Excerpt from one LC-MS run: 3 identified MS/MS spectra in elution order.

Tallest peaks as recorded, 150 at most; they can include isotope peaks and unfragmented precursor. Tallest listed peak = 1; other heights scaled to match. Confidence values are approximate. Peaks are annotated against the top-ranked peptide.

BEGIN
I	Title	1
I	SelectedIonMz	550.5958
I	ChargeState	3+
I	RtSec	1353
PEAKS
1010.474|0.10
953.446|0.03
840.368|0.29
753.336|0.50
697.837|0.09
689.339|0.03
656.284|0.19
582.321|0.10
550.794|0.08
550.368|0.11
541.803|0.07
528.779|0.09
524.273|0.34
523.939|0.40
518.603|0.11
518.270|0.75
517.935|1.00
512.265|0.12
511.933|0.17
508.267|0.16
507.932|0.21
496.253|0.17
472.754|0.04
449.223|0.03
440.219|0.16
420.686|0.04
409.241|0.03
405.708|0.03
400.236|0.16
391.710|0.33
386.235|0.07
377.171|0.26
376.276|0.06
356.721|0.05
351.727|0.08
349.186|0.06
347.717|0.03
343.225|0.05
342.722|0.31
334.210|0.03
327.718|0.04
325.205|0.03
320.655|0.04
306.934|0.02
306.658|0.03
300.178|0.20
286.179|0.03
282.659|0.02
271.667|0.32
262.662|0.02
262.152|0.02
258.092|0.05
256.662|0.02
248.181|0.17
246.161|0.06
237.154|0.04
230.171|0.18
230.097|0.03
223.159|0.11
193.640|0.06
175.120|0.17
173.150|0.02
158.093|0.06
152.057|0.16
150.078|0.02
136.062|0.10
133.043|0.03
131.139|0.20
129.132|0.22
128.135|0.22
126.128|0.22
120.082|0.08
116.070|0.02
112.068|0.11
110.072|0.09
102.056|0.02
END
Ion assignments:
* 175.120 = y1 +R
* 262.152 = y2 +S
* 349.186 = y3 +S
* 496.253 = y4 +F
* 656.284 = y5 +C[Carbamidomethyl]
* 753.336 = y6 +P
* 377.171 = y6++
* 840.368 = y7 +S
* 420.686 = y7++
* 953.446 = y8 +I
* 1010.474 = y9 +G
* 193.640 = b1++ +[TMT6plex]-R
* 237.154 = b2++ +S
* 320.655 = b3++ +S[Phospho]
* 405.708 = b5++ +GI
* 449.223 = b6++ +S
* 158.093 = y1-NH3
* 271.667 = b3-H3PO4++
* 300.178 = b4-H3PO4++
* 356.721 = b5-H3PO4++
* 400.236 = b6-H3PO4++
* 440.219 = b6-H2O++
* 528.779 = b8-H3PO4++
* 689.339 = b11-H3PO4++
* 517.935 = precursor-H3PO4+++
* 230.097 = internal PC[Carbamidomethyl]-CO
* 258.092 = internal PC[Carbamidomethyl]
* 120.082 = immonium F
* 133.043 = immonium C(cam)
* 230.171 = cleaved tag
* 126.128 = reporter
* 128.135 = reporter
* 129.132 = reporter
* 131.139 = reporter
* 518.270 = precursor-H3PO4+++ iso1
* 518.603 = precursor-H3PO4+++ iso2
First choice: [TMT6plex]-RSS[Phospho]GISPC[Carbamidomethyl]FSSR
Estimated probability: 0.85
Close rivals: [TMT6plex]-RS[Phospho]SGISPC[Carbamidomethyl]FSSR [0.15]
Molecular formula: C62[13C]4H110N20[15N]O24PS | Calculated mass: 1648.7595 Da

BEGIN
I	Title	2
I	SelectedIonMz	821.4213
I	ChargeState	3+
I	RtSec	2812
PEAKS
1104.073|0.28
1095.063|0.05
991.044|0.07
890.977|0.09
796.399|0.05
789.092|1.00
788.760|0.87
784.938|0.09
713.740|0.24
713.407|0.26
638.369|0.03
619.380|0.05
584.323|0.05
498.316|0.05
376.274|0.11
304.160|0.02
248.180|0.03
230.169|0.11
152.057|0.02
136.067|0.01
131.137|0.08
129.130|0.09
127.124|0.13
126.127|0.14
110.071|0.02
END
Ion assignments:
* 376.274 = y1 +K[TMT6plex]
* 638.369 = y3 +FD
* 498.316 = y4++ +K[TMT6plex]
* 619.380 = y6++ +IE
* 784.938 = y9++ +MAE
* 890.977 = y11++ +PD
* 713.407 = y12+++ +K[TMT6plex]
* 584.323 = b3-H3PO4
* 796.399 = b5-H3PO4
* 788.760 = precursor-H3PO4+++
* 230.169 = cleaved tag
* 126.127 = reporter
* 127.124 = reporter
* 129.130 = reporter
* 131.137 = reporter
* 713.740 = y12+++ iso1
* 789.092 = precursor-H3PO4+++ iso1
First choice: [Acetyl]-S[Phospho]DK[TMT6plex]PDMAEIEK[TMT6plex]FDK[TMT6plex]
Estimated probability: 0.90
Molecular formula: C97[13C]12H176N20[15N]3O36PS | Calculated mass: 2461.2420 Da

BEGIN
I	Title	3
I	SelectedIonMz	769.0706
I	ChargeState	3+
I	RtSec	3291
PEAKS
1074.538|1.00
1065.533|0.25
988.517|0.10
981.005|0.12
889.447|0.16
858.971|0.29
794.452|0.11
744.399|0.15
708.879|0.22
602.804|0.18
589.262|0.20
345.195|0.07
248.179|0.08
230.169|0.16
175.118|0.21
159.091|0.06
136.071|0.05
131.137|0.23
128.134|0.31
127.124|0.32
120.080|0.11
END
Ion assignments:
* 175.118 = y1 +R
* 889.447 = y8
* 988.517 = y9 +V
* 794.452 = y12++ +EK[TMT6plex]L
* 858.971 = y13++ +E
* 981.005 = y15++ +ED
* 345.195 = b1 +[TMT6plex]-D
* 589.262 = b3 +ED
* 602.804 = b6++ +EEK[TMT6plex]
* 708.879 = b8++ +LV
* 744.399 = b9++ +A
* 159.091 = immonium W
* 230.169 = cleaved tag
* 127.124 = reporter
* 128.134 = reporter
* 131.137 = reporter
First choice: [TMT6plex]-DEDEEK[TMT6plex]LVASLWGAER
Estimated probability: 0.99
Molecular formula: C95[13C]8H163N23[15N]2O34 | Calculated mass: 2304.2003 Da

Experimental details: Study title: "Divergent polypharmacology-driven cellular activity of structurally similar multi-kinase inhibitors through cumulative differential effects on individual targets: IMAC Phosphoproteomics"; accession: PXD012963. In terms of species, the sample is from Homo sapiens. H1155 cells treated 3 h with 1 µM drug or DMSO; TMT 6-plex labelling, basic pH reversed-phase fractionation into 12 fractions, IMAC phosphopeptide enrichment; nano C18 LC, 120 min gradient, Q Exactive Plus data-dependent MS/MS. Proteolytic enzyme: trypsin.